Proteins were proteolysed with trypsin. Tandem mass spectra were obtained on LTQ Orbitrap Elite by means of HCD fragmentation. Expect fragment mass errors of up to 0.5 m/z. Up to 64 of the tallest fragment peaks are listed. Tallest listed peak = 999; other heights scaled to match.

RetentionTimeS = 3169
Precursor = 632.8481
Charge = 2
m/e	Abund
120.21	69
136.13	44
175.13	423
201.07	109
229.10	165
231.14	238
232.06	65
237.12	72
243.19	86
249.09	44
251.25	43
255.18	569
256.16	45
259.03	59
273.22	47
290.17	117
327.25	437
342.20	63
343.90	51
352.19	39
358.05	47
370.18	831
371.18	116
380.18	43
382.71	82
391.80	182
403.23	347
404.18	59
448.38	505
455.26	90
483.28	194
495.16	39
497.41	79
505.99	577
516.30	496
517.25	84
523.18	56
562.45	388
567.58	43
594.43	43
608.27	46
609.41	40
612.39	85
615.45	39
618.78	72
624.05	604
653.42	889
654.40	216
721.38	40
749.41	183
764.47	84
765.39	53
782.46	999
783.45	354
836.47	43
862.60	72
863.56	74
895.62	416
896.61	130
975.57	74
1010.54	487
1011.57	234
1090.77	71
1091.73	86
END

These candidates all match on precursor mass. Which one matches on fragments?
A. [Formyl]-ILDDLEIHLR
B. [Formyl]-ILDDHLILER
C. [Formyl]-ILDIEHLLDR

(C)

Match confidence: 0.85
Identified fragments:
782.46,y6
653.42,y5
370.18,b3
624.05,precursor-H2O(2+)
505.99,y8(2+)
255.18,b2
448.38,y7(2+)
516.30,y4
1010.54,y8
327.25,y5(2+)
175.13,y1
895.62,y7
562.45,y9(2+)
783.45,y6+i
403.23,y3
1011.57,y8+i
654.40,y5+i
483.28,b4
749.41,b6
391.80,y6(2+)
896.61,y7+i
290.17,y2
371.18,b3+i
455.26,a4
612.39,b5
517.25,y4+i
764.47,y6-H2O
382.71,y6-H2O(2+)
975.57,b8
862.60,b7
237.12,b2-H2O
342.20,a3
404.18,y3+i
273.22,y2-NH3
594.43,b5-H2O
721.38,a6
352.19,b3-H2O